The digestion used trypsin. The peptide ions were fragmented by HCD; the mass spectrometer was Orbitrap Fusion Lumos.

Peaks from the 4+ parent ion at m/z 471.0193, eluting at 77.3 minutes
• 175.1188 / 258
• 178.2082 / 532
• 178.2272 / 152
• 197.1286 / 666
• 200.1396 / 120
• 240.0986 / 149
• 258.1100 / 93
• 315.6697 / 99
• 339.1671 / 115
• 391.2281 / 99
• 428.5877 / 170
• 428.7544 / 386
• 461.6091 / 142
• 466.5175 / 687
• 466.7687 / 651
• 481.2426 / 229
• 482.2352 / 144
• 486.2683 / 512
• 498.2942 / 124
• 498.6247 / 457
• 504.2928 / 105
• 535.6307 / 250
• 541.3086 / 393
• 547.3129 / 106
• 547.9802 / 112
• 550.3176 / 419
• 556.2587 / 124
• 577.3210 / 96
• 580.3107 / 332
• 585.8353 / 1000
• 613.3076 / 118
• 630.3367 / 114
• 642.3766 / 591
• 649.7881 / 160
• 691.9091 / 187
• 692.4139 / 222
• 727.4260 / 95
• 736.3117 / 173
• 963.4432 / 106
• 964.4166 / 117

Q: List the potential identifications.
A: QLEQVIAKDLLPSRDR [99%]

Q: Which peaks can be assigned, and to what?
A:
585.8353: y10²⁺
466.5175: precursor-H2O⁴⁺
466.7687: precursor-NH3⁴⁺
642.3766: y11²⁺
486.2683: y8²⁺
550.3176: y9²⁺
541.3086: y9-H2O²⁺
428.7544: y7²⁺
580.3107: b5-H2O
175.1188: y1
481.2426: b4-H2O
692.4139: y12²⁺+i
691.9091: y12²⁺
428.5877: y11³⁺
240.0986: int(EQ-H2O)
461.6091: y12³⁺
200.1396: int(AK)
613.3076: y5-NH3
630.3367: y5
547.3129: y14³⁺
504.2928: y13³⁺
315.6697: y5²⁺
577.3210: y10-NH3²⁺
258.1100: int(EQ)